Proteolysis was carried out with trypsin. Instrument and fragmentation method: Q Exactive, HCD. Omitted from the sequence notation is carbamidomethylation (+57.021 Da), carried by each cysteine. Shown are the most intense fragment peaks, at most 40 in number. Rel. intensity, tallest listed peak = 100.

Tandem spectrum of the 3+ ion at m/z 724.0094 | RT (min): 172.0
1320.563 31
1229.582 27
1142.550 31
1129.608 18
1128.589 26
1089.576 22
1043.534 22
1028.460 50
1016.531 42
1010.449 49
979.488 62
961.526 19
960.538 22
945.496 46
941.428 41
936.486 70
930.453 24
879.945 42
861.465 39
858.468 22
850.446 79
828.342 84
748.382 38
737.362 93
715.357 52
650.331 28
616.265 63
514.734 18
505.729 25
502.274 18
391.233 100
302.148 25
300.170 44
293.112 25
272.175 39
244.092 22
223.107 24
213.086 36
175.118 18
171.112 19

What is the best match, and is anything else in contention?
1) ERSENPDLSYEISMQPFK	0.99

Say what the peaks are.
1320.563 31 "b11"
1229.582 27 "y10"
1142.550 31 "y9"
1129.608 18 "n/a"
1128.589 26 "n/a"
1089.576 22 "n/a"
1043.534 22 "n/a"
1028.460 50 "b9"
1016.531 42 "n/a"
1010.449 49 "b9-H2O"
979.488 62 "y8"
961.526 19 "n/a"
960.538 22 "n/a"
945.496 46 "n/a"
941.428 41 "b8"
936.486 70 "n/a"
930.453 24 "n/a"
879.945 42 "n/a"
861.465 39 "n/a"
858.468 22 "n/a"
850.446 79 "y7"
828.342 84 "b7"
748.382 38 "n/a"
737.362 93 "y6"
715.357 52 "n/a"
650.331 28 "y5"
616.265 63 "b5"
514.734 18 "b9²⁺"
505.729 25 "b9-H2O²⁺"
502.274 18 "n/a"
391.233 100 "y3"
302.148 25 "n/a"
300.170 44 "n/a"
293.112 25 "internal YE"
272.175 39 "n/a"
244.092 22 "internal EN"
223.107 24 "n/a"
213.086 36 "internal PD"
175.118 18 "n/a"
171.112 19 "n/a"

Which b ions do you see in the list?
b5, b7, b8, b9 and b11.

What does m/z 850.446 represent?
mz=850.446; ion=y7; description=the last 7 residues (ISMQPFK), charge 1+